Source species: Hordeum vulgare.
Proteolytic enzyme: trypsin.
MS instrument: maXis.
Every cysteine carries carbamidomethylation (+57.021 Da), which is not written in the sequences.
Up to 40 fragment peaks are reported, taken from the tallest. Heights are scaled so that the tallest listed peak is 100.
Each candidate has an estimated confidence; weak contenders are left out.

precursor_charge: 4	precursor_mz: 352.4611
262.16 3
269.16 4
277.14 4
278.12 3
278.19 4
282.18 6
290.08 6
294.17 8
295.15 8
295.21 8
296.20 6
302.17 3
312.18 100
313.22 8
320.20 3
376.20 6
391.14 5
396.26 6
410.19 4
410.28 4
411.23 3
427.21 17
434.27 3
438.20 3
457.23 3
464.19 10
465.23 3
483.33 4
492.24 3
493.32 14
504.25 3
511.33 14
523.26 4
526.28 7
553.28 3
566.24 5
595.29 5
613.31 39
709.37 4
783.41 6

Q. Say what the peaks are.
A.
  312.18 y2
  613.31 y5
  427.21 y3
  493.32 b5-H2O
  511.33 b5
  295.21 b3-H2O
  294.17 y2-H2O
  313.22 b3
  295.15 y2-NH3
  526.28 y4
  783.41 y7
  282.18 internal LAP
  296.20 b3-NH3
  410.28 b4
  483.33 a5
  709.37 y6-NH3

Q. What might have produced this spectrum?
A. KLAPTIGISVDHR
Confidence in the match: very strong, 99%
Other possibilities: nothing close

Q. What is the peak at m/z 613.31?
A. m/z 613.31 corresponds to y5, i.e. the last 5 residues (SVDHR), charge 1+.

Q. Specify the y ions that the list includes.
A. y2, y3, y4, y5 and y7.

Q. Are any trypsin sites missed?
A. Cleavage was missed after K1, for a total of 1.

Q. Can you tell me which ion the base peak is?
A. Peak m/z 312.18 -> y2: the last 2 residues (HR), charge 1+.